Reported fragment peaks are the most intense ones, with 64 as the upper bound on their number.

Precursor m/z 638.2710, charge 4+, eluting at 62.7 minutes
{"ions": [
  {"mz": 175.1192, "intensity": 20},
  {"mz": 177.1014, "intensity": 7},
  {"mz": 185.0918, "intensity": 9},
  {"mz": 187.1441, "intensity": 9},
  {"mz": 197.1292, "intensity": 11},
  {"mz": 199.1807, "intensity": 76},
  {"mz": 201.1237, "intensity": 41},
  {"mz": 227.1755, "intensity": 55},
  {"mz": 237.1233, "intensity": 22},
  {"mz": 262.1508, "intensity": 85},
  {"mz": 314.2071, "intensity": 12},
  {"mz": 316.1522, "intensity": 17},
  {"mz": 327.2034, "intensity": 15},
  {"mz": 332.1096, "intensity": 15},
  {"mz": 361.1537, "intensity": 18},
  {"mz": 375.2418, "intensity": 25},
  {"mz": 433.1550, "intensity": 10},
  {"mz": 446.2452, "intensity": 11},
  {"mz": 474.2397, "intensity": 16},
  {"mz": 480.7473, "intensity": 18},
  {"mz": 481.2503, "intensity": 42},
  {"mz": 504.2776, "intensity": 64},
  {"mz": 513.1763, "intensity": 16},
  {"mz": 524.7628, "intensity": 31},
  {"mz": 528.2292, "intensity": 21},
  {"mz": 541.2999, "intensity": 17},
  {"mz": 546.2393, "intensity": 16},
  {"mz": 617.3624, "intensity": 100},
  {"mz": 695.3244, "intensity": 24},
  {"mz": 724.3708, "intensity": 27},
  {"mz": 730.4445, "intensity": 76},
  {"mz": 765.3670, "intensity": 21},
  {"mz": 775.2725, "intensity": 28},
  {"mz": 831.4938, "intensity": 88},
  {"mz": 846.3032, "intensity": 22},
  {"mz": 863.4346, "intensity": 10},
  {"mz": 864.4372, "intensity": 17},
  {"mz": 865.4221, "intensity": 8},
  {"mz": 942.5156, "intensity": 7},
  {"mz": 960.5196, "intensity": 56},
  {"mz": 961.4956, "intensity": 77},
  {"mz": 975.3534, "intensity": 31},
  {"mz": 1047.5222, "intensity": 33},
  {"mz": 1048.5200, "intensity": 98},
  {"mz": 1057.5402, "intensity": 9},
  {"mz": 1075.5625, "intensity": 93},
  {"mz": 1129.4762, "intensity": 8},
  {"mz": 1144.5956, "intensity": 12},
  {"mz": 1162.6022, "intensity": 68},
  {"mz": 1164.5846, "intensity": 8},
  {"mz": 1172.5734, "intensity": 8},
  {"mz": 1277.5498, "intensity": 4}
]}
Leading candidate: HEMDFDAEWLFENHDEKDSR [90%]
Chemical formula: C110H152N30O39S
Cleavages seen: 7 of 19
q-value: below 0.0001
Species: Mus musculus
Order taken from the database: H1-D4, F5-D6, L10-D18
Peak identities:
| m/z | ion |
|---|---|
| 262.1508 | y2 |
| 975.3534 | b8 |
| 775.2725 | b6 |
| 695.3244 | y11^2 |
| 846.3032 | b7 |
| 175.1192 | y1 |
| 513.1763 | b4 |

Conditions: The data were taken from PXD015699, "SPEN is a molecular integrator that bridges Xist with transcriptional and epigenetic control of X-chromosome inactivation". Species of origin: Mus musculus. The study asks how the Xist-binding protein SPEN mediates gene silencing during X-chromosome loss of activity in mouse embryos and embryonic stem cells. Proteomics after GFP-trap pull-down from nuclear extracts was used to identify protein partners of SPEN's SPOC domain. The sample: material: nuclear extract; extract: GFP-trap immunoprecipitate. Digestion of the proteins employed trypsin. Which instrument and fragmentation? Q Exactive HF-X and HCD.